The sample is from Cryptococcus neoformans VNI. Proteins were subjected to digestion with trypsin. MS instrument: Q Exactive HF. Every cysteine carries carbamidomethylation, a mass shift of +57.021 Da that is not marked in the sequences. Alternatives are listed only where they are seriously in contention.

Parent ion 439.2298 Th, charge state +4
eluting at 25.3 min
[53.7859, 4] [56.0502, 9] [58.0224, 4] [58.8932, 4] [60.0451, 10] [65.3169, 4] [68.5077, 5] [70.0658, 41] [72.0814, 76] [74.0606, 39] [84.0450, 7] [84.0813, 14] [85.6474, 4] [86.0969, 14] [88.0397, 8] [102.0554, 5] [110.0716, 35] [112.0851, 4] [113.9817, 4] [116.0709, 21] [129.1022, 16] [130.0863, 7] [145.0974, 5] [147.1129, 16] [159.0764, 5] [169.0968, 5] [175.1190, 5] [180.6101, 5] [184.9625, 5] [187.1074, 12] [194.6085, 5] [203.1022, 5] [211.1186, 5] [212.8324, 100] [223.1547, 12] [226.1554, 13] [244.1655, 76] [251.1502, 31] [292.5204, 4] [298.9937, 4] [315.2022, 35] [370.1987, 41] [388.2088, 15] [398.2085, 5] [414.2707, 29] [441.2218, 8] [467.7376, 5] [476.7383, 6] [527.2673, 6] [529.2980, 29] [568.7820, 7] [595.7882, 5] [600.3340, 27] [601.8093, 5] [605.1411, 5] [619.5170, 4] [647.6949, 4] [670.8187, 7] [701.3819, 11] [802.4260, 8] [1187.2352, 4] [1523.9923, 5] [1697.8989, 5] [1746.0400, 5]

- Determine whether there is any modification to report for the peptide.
  Nope.

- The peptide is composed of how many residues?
  Length: 17 residues.

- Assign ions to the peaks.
  60.0451	S immonium
70.0658	P immonium
72.0814	V immonium
74.0606	y1++
84.0813	K-NH3 immonium
86.0969	L/I immonium
88.0397	D immonium
110.0716	H immonium
129.1022	y1-H2O
130.0863	y1-NH3
147.1129	y1
159.0764	SA internal
169.0968	PA internal
194.6085	b3++
203.1022	TT internal
223.1547	a2
226.1554	y2-H2O
244.1655	y2
251.1502	b2
315.2022	y3
370.1987	b3-H2O
388.2088	b3
414.2707	y4
441.2218	b8++
467.7376	b9-H2O++
476.7383	b9++
527.2673	b10++
529.2980	y5
568.7820	b11-H2O++
600.3340	y6
670.8187	b13++
701.3819	y7
802.4260	y8

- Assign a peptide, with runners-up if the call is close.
  1) HLHPATHSATTADVAPK (confident)

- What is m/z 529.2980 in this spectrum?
  Peak m/z 529.2980 -> y5: the last 5 residues (DVAPK), charge 1+.